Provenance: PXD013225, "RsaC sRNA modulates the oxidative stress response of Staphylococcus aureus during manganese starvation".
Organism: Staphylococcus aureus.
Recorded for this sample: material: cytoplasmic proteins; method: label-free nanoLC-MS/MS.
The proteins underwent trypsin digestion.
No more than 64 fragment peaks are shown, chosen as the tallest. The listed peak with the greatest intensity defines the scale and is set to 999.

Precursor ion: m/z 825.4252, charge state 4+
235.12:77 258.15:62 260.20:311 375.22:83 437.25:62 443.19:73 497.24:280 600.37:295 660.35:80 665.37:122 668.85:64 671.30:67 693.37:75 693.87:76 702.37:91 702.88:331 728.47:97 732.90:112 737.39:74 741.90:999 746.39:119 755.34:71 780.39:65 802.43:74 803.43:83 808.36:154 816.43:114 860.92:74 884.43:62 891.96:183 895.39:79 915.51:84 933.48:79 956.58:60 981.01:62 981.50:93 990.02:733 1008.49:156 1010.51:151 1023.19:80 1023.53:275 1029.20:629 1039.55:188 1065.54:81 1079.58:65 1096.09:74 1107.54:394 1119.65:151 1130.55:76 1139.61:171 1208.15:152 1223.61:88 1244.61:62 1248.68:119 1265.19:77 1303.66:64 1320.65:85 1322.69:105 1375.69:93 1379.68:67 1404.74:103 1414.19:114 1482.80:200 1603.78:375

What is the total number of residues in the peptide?
Length: 30 residues.

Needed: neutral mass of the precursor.
3297.672 Da, calculated as (m/z − 1.00728) × 4.

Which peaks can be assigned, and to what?
260.20 is y2+ +IK, 375.22 is y3+ +D, 600.37 is y5+ +PK, 728.47 is y6+ +K, 956.58 is y8+ +EV, 1119.65 is y9+ +Y, 1248.68 is y10+ +E, 693.37 is y11++ +H, 1482.80 is y12+ +P, 741.90 is y12++, 891.96 is y15++ +GQD, 990.02 is y17++ +PV, 660.35 is y17+++, 1039.55 is y18++ +V, 1096.09 is y19++ +I, 1139.61 is y20++ +S, 1208.15 is y21++ +H, 1029.20 is y28+++, 443.19 is b5+, 1320.65 is b13+, 732.90 is y12-H2O++, 981.01 is y17-H2O++, 981.50 is y17-NH3++, 235.12 is int PH, 437.25 is int HSIV, 497.24 is int PVGQD, 755.34 is int PHEYEV, 693.87 is y11++ 13C

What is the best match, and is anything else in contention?
NVGGDNVDIHSIVPVGQDPHEYEVKPKDIK
Confidence: 99%

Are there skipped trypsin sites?
Count: 1. Location: after K27.

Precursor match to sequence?
The error is +2.6 ppm relative to the theoretical m/z of 825.4230.

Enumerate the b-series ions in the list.
b5 and b13.